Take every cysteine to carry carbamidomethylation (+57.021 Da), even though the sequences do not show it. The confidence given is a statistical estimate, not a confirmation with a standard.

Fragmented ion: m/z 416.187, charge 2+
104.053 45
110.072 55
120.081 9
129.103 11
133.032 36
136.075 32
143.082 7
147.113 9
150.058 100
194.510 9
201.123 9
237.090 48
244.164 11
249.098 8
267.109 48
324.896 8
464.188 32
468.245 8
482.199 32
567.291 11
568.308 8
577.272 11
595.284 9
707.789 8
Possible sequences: {"HEAGSLSM": "99%"}
Modified residues: none; Formula: C33H54N10O13S; Theoretical neutral mass: 830.3593 Da; Share of listed intensity explained: 72%; Bonds covered: 4 of 7; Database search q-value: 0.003; Measured neutral mass: 830.359 Da; Peptide ends: one end was not made by the enzyme
Interpreted peaks:
104.053: imm(M)
110.072: imm(H)
150.058: y(1)
201.123: internal SL
237.090: y(2)
249.098: b(2)-H2O
267.109: b(2)
464.188: b(5)-H2O
482.199: b(5)
567.291: a(6)
577.272: b(6)-H2O
595.284: b(6)

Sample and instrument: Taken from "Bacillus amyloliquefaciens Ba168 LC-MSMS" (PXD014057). Sample from Bacillus amyloliquefaciens. The sample: strain: Ba168 (CGMCC 6462); material: culture supernatant proteins; medium: inorganic nitrogen medium (glucose, ammonium sulfate); time: 72 h; extract: ammonium sulfate precipitate, tryptic digest. Proteolysis: trypsin. Acquired on Q Exactive.